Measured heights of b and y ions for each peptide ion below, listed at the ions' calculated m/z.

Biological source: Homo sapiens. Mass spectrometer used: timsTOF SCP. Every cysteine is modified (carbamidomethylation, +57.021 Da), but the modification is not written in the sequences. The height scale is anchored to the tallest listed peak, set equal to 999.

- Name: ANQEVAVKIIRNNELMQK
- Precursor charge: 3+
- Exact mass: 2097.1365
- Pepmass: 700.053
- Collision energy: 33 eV
# m/z (Th) | Relative intensity | assignment
275.171 | 930 | y2
314.146 | 609 | b3
406.212 | 678 | y3
443.188 | 930 | b4
516.766 | 539 | y8++
519.296 | 505 | y4
542.257 | 792 | b5
573.308 | 459 | y9++
613.294 | 368 | b6
629.850 | 632 | y10++
668.888 | 758 | b12++
693.898 | 781 | y11++
712.362 | 746 | b7
743.432 | 632 | y12++
778.951 | 539 | y13++
790.431 | 735 | b14++
828.485 | 700 | y14++
846.973 | 712 | b15++
876.424 | 482 | y7
893.006 | 999 | y15++
957.035 | 115 | y16++
976.523 | 344 | b17++
$$$$

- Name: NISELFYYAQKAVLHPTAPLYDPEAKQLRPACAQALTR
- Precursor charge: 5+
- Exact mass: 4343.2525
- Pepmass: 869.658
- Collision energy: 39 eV
# m/z (Th) | Relative intensity | assignment
228.134 | 767 | b2
315.166 | 434 | b3
444.209 | 928 | b4
460.288 | 656 | y4
494.256 | 797 | y9++
557.293 | 928 | b5
572.306 | 91 | y10++
628.848 | 545 | y11++
679.343 | 293 | b11++
692.878 | 222 | y12++
756.925 | 545 | y13++
792.444 | 363 | y14++
819.414 | 535 | y7
856.965 | 767 | y15++
867.425 | 323 | b7
905.491 | 999 | y16++
963.005 | 777 | y17++
987.504 | 575 | y9
1030.488 | 101 | b8
1044.536 | 272 | y18++
1149.605 | 717 | y20++
$$$$

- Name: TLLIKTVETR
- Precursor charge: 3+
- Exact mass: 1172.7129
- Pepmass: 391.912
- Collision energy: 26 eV
# m/z (Th) | Relative intensity | assignment
276.167 | 260 | y2
367.214 | 500 | y6++
405.209 | 479 | y3
480.298 | 369 | y8++
504.278 | 264 | y4
605.325 | 999 | y5
733.420 | 386 | y6
846.504 | 197 | y7
$$$$

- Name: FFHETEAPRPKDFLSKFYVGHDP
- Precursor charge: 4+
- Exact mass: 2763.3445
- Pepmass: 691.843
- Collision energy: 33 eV
# m/z (Th) | Relative intensity | assignment
213.093 | 333 | y4++
231.098 | 543 | y2
295.144 | 254 | b2
368.156 | 999 | y3
417.693 | 272 | y7++
425.178 | 929 | y4
432.203 | 438 | b3
524.246 | 850 | y5
525.256 | 500 | y9++
561.246 | 631 | b4
606.793 | 719 | b10++
655.332 | 272 | y11++
662.293 | 368 | b5
687.310 | 727 | y6
728.354 | 762 | b12++
791.336 | 263 | b6
801.889 | 605 | b13++
825.420 | 359 | y14++
834.378 | 614 | y7
858.431 | 289 | b14++
862.373 | 245 | b7
901.947 | 219 | b15++
1049.505 | 359 | y9
1162.589 | 96 | y10
$$$$

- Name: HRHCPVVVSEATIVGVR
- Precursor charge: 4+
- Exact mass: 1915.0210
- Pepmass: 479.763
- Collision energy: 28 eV
# m/z (Th) | Relative intensity | assignment
296.132 | 636 | b4++
331.209 | 458 | y3
344.658 | 491 | b5++
358.227 | 257 | y7++
394.193 | 960 | b6++
430.277 | 999 | y4
431.226 | 212 | b3
443.727 | 318 | b7++
493.261 | 268 | b8++
536.777 | 368 | b9++
543.361 | 519 | y5
591.257 | 195 | b4
601.298 | 273 | b10++
636.817 | 162 | b11++
644.409 | 514 | y6
687.341 | 575 | b12++
715.446 | 223 | y7
787.378 | 173 | b6
886.446 | 340 | b7
931.521 | 218 | y9
985.515 | 240 | b8
$$$$

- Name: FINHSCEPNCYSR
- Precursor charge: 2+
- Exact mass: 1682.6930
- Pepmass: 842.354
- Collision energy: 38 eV
# m/z (Th) | Relative intensity | assignment
699.288 | 999 | y5
759.324 | 350 | b6
888.367 | 633 | b7
1085.414 | 633 | y8
1309.505 | 416 | y10
$$$$

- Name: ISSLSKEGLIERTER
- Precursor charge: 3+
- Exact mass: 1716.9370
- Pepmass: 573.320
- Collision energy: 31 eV
# m/z (Th) | Relative intensity | assignment
288.155 | 426 | b3
402.222 | 599 | y6++
405.209 | 678 | y3
458.261 | 78 | b9++
487.275 | 999 | y8++
514.803 | 573 | b10++
551.796 | 721 | y9++
561.310 | 278 | y4
579.324 | 408 | b11++
615.844 | 660 | y10++
616.366 | 504 | b6
659.360 | 686 | y11++
690.353 | 565 | y5
715.902 | 678 | y12++
745.409 | 469 | b7
759.418 | 321 | y13++
772.420 | 243 | b14++
802.430 | 209 | b8
802.934 | 834 | y14++
803.437 | 434 | y6
$$$$

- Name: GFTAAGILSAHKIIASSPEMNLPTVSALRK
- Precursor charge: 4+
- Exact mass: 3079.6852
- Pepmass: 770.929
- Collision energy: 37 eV
# m/z (Th) | Relative intensity | assignment
244.171 | 539 | y4++
306.145 | 460 | b3
377.182 | 404 | b4
416.298 | 230 | y3
436.272 | 539 | y8++
448.219 | 420 | b5
487.335 | 531 | y4
492.814 | 587 | y9++
505.241 | 404 | b6
574.367 | 595 | y5
615.355 | 864 | y11++
618.325 | 555 | b7
634.362 | 484 | b13++
673.436 | 373 | y6
728.403 | 602 | y13++
771.919 | 341 | y14++
774.483 | 500 | y7
815.435 | 412 | y15++
818.441 | 182 | b9
850.954 | 642 | y16++
861.981 | 500 | b18++
871.536 | 999 | y8
926.502 | 143 | b19++
984.620 | 159 | y9
1049.043 | 436 | b21++
1098.663 | 404 | y10
$$$$

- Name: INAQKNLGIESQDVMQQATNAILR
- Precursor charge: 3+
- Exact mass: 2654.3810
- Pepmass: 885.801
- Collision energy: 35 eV
# m/z (Th) | Relative intensity | assignment
228.134 | 400 | b2
288.203 | 490 | y2
401.287 | 769 | y3
427.230 | 649 | b4
541.304 | 579 | b10++
573.308 | 849 | y10++
584.820 | 999 | b11++
586.367 | 500 | y5
622.843 | 939 | y11++
648.849 | 659 | b12++
669.368 | 659 | b6
680.356 | 719 | y12++
687.415 | 709 | y6
706.362 | 629 | b13++
755.897 | 310 | b14++
758.452 | 969 | y7
782.452 | 90 | b7
821.417 | 809 | b15++
839.473 | 240 | b8
885.446 | 629 | b16++
886.510 | 300 | y8
949.475 | 430 | b17++
952.557 | 210 | b9
1014.569 | 180 | y9
1145.609 | 779 | y10
1296.691 | 220 | b12
1510.786 | 90 | b14
$$$$

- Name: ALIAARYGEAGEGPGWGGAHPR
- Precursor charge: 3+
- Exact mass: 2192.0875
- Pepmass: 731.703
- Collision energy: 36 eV
# m/z (Th) | Relative intensity | assignment
272.172 | 527 | y2
298.213 | 697 | b3
369.250 | 248 | b4
390.699 | 480 | y7++
409.231 | 457 | y3
419.209 | 434 | y8++
467.736 | 775 | y9++
496.246 | 573 | y10++
537.289 | 999 | y5
537.291 | 674 | b11++
589.279 | 651 | y12++
594.311 | 596 | y6
596.388 | 387 | b6
601.812 | 364 | b12++
624.797 | 302 | y13++
630.323 | 565 | b13++
678.849 | 643 | b14++
707.360 | 503 | b15++
780.390 | 519 | y7
837.411 | 527 | y8
912.930 | 426 | y18++
934.464 | 496 | y9
945.515 | 287 | b9
948.448 | 287 | y19++
991.486 | 77 | y10
1004.990 | 380 | y20++
1016.552 | 147 | b10
1202.616 | 201 | b12
$$$$

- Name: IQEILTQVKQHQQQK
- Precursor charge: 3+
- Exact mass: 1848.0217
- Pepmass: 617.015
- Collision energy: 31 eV
# m/z (Th) | Relative intensity | assignment
242.150 | 255 | b2
275.171 | 340 | y2
371.193 | 721 | b3
398.707 | 488 | y6++
403.230 | 295 | y3
462.754 | 369 | y7++
484.277 | 295 | b4
531.289 | 307 | y4
626.841 | 392 | y10++
659.878 | 329 | b11++
668.347 | 340 | y5
683.383 | 607 | y11++
698.408 | 216 | b6
739.926 | 619 | y12++
796.406 | 380 | y6
804.447 | 999 | y13++
868.476 | 392 | y14++
924.501 | 142 | y7
1151.628 | 227 | y9
$$$$

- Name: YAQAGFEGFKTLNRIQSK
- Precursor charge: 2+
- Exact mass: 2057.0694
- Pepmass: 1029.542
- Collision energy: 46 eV
# m/z (Th) | Relative intensity | assignment
363.166 | 813 | b3
434.203 | 883 | b4
491.225 | 999 | b5
631.389 | 500 | y5
638.293 | 267 | b6
824.357 | 105 | b8
858.516 | 604 | y7
959.563 | 430 | y8
$$$$

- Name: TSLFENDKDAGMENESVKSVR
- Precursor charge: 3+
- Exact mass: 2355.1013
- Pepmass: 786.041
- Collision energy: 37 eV
# m/z (Th) | Relative intensity | assignment
302.171 | 628 | b3
338.211 | 749 | y6++
361.219 | 515 | y3
402.732 | 772 | y7++
449.239 | 409 | b4
489.314 | 220 | y4
524.275 | 999 | y9++
578.282 | 741 | b5
588.383 | 83 | y5
618.306 | 242 | y11++
653.825 | 454 | y12++
675.415 | 878 | y6
711.338 | 863 | y13++
775.386 | 318 | y14++
804.457 | 265 | y7
841.354 | 182 | b15++
918.500 | 560 | y8
935.447 | 295 | b8
954.442 | 379 | y17++
1047.543 | 318 | y9
$$$$